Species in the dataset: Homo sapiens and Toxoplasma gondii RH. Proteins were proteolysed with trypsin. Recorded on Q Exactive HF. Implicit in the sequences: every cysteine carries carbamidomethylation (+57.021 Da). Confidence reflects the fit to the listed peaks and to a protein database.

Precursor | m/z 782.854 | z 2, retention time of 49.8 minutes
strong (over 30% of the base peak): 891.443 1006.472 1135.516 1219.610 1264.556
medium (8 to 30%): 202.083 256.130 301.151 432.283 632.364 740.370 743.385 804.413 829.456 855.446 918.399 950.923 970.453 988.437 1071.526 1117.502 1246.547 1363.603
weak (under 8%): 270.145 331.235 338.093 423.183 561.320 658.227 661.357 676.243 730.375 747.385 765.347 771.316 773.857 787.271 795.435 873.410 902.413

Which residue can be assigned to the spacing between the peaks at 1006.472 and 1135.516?
The interval measures 129.044 and matches glutamate (E), residue mass 129.043.

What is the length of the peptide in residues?
15 residues in total.

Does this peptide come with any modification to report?
No, none to report.

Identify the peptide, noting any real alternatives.
SNVEEDSGDAETLAK
Conf.: 99%

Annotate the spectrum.
1264.556 [y12], 1135.516 [y11], 1006.472 [y10], 891.443 [y9], 1246.547 [y12-H2O], 804.413 [y8], 1117.502 [y11-H2O], 202.083 [b2], 632.364 [y6], 432.283 [y4], 301.151 [b3], 747.385 [y7], 561.320 [y5], 331.235 [y3], 773.857 [p-H2O²⁺]

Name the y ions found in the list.
y3, y4, y5, y6, y7, y8, y9, y10, y11 and y12.

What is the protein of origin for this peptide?
Capping protein alpha-like subunit, putative (BN1205_040000, B6KP49, Toxoplasma gondii), residues 20 to 34.